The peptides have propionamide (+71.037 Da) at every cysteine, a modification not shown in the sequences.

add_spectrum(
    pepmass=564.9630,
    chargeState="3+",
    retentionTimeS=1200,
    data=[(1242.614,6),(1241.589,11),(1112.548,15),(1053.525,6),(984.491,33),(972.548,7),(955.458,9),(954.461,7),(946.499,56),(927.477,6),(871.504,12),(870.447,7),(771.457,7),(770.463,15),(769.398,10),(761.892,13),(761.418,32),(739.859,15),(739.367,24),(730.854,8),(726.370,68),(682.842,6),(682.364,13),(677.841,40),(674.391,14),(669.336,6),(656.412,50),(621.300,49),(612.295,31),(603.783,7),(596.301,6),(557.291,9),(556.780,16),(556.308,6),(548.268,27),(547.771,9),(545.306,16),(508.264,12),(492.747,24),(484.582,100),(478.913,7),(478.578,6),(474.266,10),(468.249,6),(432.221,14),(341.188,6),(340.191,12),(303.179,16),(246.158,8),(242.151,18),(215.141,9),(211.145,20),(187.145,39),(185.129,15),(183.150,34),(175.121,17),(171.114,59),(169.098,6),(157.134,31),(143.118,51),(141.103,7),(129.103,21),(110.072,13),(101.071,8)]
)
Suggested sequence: GLAPLEQGGTSHLEQR
Assignment confidence: near certain, 99%
Theoretical neutral mass: 1691.8591 Da
Mass error: +4.8 ppm
From protein: Cobyric acid synthase (cobQ, A0A1M6B9Z4)
Observed mass: 1691.867 Da
Order not fixed by the main ion series: G1-L2
Assignments: 101.071 immonium Q, 110.072 immonium H, 141.103 internal-AP-CO, 143.118 a2+, 157.134 internal-LA-CO, 169.098 internal-AP, 171.114 b2+, 175.121 y1+, 183.150 internal-PL-CO, 185.129 internal-LA, 211.145 internal-PL, 242.151 b3+, 303.179 y2+, 340.191 internal-PLE, 432.221 y3+, 468.249 internal-PLEQ, 484.582 y13+++, 492.747 y9++, 508.264 y14+++, 545.306 y4+, 547.771 y10-H2O++, 548.268 y10-NH3++, 556.780 y10++, 612.295 y11-H2O++, 621.300 y11++, 677.841 y12++, 682.364 y5+, 726.370 y13++, 761.892 y14++, 769.398 y6+, 870.447 y7+, 927.477 y8+, 984.491 y9+, 1112.548 y10+, 1241.589 y11+

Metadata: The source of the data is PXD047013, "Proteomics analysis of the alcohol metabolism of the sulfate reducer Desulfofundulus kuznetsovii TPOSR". The biological source of the sample is Desulfofundulus sp. TPOSR. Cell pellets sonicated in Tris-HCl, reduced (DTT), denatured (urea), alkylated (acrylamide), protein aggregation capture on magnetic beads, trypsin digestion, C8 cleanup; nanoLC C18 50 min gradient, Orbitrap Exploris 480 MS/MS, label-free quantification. Sample details: strain: TPOSR (DSM 110707); genome: GCF_011393055.1; material: cells; treatment: lactate (20 mM) as electron donor; time: mid-exponential phase. The digestion used trypsin. Instrument: Orbitrap Exploris 480; fragmentation: HCD.